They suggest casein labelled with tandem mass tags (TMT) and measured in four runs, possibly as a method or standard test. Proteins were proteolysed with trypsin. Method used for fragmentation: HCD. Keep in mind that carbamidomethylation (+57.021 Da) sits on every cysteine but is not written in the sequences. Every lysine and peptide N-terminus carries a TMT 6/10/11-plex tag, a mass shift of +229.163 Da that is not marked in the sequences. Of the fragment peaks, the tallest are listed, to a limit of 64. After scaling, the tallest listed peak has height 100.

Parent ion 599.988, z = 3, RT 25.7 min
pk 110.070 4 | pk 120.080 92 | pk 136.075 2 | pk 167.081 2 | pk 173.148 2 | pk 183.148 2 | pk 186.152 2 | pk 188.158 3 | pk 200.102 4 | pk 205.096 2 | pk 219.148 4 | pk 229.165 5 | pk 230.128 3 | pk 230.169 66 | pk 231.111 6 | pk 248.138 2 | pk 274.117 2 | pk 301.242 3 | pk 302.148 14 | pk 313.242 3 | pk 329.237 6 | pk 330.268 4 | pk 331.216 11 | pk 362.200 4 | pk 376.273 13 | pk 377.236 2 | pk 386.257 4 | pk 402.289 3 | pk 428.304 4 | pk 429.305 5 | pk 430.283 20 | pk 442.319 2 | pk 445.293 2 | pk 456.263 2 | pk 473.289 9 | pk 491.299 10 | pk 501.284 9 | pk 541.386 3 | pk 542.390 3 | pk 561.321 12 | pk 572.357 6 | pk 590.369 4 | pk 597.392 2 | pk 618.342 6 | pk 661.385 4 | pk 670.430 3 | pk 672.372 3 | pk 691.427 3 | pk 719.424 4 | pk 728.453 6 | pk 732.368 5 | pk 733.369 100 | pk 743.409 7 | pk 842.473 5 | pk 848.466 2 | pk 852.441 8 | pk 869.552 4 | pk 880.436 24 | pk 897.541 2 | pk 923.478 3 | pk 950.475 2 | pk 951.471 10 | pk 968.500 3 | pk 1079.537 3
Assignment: unknown
Observed mass: 1796.942 Da